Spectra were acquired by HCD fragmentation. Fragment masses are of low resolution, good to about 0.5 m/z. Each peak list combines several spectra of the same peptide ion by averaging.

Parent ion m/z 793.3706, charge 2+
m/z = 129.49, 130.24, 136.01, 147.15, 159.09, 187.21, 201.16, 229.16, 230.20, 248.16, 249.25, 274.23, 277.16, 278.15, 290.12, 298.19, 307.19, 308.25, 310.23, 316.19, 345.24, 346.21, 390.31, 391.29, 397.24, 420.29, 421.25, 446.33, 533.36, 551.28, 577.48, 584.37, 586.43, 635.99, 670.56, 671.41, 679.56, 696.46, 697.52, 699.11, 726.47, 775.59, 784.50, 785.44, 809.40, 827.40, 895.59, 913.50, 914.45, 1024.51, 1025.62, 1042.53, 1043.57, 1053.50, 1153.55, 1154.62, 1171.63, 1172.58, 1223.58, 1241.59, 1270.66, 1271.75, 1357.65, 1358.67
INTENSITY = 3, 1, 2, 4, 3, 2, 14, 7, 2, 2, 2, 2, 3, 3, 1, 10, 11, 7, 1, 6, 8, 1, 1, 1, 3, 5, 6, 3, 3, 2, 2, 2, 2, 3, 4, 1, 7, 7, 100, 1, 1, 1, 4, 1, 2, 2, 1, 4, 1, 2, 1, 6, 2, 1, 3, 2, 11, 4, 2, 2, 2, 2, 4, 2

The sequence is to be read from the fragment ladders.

The 2+ precursor at m/z 793.3706 corresponds to a neutral mass of 1584.727 Da.

From a start of water plus a proton (19.018), the y ions read from the C-terminal end:
y1 147.15: +128.13 = K/Q
y2 248.16: +101.01 = T
y3 345.24: +97.08 = P
y4 446.33: +101.09 = T
y5 533.36: +87.03 = S
y(n) 913.50: +380.14 = an open gap
y(n) 1042.53: +129.03 = E
y(n) 1171.63: +129.10 = E
y(n) 1270.66: +99.03 = V
y(n) 1357.65: +86.99 = S
From the final y ion to the whole peptide (MH+): 228.08 = a gap (could be D + L/I, or E + V, or M + P, or N + N, in either order)

b series from the N-terminal end, starting value H+ (1.007):
b2 229.16: +228.15 = a gap (could be D + L/I, or E + V, or M + P, or N + N, in either order)
b3 316.19: +87.03 = S
b(n) 1053.50: +737.31 = an open gap
b(n) 1241.59: +188.09 = a gap (could be G + M, or S + T, in either order)
What is left from the last b ion to MH+ less water: 326.13 = a mass that would fit Y + Y

Sequence with mass gaps: [gap 228.15]SVEE[gap 380.14]STPT(K/Q).

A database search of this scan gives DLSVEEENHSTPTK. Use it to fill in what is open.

228.15: DL, 228.111 by calculation
380.14: ENH, 380.144 by calculation
Its calculated mass is 1584.727 Da, and the precursor gives 1584.727.

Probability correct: 99%
Fragment annotation: 147.15 is y1, 201.16 is a2, 229.16 is b2, 248.16 is y2, 298.19 is b3-H2O, 316.19 is b3, 345.24 is y3, 397.24 is b4-H2O, 446.33 is y4, 533.36 is y5, 577.48 is y10-H2O++, 586.43 is y10++, 635.99 is y11++, 679.56 is y12++, 913.50 is y8, 914.45 is y8 isotope, 1042.53 is y9, 1043.57 is y9 isotope, 1053.50 is b9, 1153.55 is y10-H2O, 1171.63 is y10, 1172.58 is y10 isotope, 1223.58 is b11-H2O, 1241.59 is b11, 1270.66 is y11, 1271.75 is y11 isotope, 1357.65 is y12, 1358.67 is y12 isotope